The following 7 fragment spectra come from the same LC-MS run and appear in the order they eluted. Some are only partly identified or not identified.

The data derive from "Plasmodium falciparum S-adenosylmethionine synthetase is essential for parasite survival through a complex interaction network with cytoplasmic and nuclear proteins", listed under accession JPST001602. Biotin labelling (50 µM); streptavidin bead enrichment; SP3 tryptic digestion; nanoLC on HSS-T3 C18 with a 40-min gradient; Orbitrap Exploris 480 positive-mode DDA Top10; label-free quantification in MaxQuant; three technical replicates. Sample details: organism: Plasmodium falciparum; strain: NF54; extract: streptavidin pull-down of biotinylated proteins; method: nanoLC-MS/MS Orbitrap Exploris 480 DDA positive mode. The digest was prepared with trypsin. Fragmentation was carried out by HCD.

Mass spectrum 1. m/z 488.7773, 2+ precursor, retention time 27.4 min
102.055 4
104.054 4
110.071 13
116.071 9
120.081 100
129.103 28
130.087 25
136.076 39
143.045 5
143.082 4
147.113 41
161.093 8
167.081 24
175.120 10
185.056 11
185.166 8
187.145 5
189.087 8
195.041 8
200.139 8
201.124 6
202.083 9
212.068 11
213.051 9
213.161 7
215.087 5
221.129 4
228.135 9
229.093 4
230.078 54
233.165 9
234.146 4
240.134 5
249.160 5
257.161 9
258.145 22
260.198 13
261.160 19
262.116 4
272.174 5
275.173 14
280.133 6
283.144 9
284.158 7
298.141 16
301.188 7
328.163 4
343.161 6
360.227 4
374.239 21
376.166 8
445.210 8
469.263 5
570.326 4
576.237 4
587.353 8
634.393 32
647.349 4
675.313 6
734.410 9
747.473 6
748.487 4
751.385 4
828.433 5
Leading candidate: DNIFIVQK
P(correct): 85%
Other candidates: none in contention
Labelled peaks:
147.113  y1
275.173  y2
374.239  y3
634.393  y5
747.473  y6
230.078  b2
343.161  b3
129.103  y1-18
130.087  y1-17
257.161  y2-18
258.145  y2-17
212.068  b2-18
213.051  b2-17
202.083  a2
185.166  internal-IV-28
200.139  internal-NI-28
213.161  internal-IV
228.135  internal-NI
233.165  internal-IF-28
261.160  internal-IF
360.227  internal-FIV
120.081  imm F

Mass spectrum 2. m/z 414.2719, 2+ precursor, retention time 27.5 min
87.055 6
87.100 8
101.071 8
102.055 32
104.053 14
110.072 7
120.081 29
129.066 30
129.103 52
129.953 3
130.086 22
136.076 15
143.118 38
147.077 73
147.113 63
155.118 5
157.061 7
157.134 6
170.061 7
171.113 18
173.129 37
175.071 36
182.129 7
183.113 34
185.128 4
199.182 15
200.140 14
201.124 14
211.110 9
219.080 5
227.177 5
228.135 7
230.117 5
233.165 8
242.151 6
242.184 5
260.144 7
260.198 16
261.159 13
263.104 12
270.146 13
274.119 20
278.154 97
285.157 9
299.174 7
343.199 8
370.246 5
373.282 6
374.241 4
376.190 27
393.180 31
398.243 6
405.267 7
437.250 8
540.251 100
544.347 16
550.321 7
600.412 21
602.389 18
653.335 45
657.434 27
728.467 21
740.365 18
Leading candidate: no reliable match

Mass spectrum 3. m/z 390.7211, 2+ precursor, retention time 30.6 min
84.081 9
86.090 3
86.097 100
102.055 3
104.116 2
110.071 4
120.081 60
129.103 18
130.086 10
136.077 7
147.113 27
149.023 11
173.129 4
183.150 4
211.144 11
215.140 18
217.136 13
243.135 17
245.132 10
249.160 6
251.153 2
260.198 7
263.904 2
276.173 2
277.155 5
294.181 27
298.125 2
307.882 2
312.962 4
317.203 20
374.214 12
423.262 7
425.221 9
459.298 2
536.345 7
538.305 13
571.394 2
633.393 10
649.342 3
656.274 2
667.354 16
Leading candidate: no confident match

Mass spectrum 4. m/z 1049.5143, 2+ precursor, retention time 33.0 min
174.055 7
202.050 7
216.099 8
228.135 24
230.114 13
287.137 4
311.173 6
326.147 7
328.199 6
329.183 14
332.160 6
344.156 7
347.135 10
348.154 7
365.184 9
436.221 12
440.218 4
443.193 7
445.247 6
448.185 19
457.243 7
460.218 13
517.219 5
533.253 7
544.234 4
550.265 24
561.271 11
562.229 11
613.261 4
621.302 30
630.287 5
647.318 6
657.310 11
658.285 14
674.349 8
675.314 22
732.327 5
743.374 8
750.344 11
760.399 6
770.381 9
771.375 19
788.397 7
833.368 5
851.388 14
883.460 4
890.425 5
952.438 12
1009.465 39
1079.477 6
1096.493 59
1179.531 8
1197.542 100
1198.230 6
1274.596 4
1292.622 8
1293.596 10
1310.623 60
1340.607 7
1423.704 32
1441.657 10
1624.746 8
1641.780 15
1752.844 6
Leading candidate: INDPYDYLKSITNQEER
P(correct): 35%
Other candidates: none in contention
Labelled peaks:
561.271  y4
675.314  y5
228.135  b2
440.218  b4
1423.704  b12
287.137  y2-17
544.234  y4-17
657.310  y5-18
658.285  y5-17
1641.780  y13-17

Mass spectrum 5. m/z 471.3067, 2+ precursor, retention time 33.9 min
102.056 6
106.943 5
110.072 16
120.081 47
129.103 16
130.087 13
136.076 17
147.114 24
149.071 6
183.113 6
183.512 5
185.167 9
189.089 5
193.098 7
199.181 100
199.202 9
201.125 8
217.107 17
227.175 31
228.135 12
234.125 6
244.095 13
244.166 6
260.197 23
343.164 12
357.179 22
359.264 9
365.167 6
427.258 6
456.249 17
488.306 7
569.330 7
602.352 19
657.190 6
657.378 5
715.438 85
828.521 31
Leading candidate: ILLNDLIK
P(correct): 25%
Other candidates: LLLNDLLK, probability 25%; LILNDLIK, probability 25%; LLINDIIK, probability 25%
Labelled peaks, taking the likeliest candidate:
147.114  y1
260.197  y2
488.306  y4
602.352  y5
715.438  y6
828.521  y7
227.175  b2
569.330  b5
129.103  y1-18
130.087  y1-17
199.181  a2
228.135  internal-LN
343.164  internal-LND
456.249  internal-LLND

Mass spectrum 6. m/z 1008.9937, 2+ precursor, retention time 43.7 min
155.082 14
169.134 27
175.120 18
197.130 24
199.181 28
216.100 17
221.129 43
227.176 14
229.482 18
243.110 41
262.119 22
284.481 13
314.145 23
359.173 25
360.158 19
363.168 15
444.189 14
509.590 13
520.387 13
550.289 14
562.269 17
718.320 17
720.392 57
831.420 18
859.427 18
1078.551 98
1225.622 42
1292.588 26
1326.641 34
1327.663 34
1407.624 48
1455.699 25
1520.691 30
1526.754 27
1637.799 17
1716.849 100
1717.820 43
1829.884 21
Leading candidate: no reliable match

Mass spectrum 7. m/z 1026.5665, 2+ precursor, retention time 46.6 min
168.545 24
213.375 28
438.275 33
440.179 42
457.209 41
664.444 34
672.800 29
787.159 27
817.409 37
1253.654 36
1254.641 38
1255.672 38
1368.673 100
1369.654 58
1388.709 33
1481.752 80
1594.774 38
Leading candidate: IPLNLLLLETDAPWC[Carbamidomethyl]GVK
P(correct): 30%
Other candidates: none in contention
Labelled peaks:
817.409  y7
1388.709  y12
438.275  b4
664.444  b6